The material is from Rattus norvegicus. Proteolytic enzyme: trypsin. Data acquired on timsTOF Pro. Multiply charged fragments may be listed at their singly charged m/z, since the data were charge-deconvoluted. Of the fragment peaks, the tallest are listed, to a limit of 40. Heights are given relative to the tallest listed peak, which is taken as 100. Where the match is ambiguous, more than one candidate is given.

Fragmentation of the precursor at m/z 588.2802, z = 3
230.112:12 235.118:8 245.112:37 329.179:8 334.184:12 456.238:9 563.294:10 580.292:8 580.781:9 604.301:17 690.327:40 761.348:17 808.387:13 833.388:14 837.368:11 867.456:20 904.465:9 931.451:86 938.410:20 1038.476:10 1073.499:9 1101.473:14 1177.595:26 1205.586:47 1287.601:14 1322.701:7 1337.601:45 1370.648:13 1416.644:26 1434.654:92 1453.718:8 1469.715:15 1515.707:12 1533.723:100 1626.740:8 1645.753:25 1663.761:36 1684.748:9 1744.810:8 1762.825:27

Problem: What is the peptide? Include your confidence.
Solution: TQVPHVYTM(+15.99)SPTKEE
How sure: almost certain

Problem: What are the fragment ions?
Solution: 690.327 y6 | 837.368 y7 | 938.410 y8 | 1101.473 y9 | 1337.601 y11 | 1434.654 y12 | 1533.723 y13 | 230.112 b2 | 329.179 b3 | 563.294 b5 | 1073.499 b9 | 580.781 b10 2+ | 808.387 b14 2+ | 245.112 y4-NH3 2+ | 1370.648 y12-CH4SO | 1416.644 y12-H2O | 1515.707 y13-H2O | 1469.715 b13-NH3 | 1762.825 prec | 235.118 internal-PH | 334.184 internal-VPH

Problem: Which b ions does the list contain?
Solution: b2, b3, b5, b9, b10 and b14.

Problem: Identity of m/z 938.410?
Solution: The peak at m/z 938.410 is y8: the last 8 residues (TMSPTKEE), charge 1+.

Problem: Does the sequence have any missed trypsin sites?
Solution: Missed sites: 1, after K13.

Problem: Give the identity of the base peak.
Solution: The signal at m/z 1533.723 is annotated y13: the last 13 residues (VPHVYTMSPTKEE), charge 1+.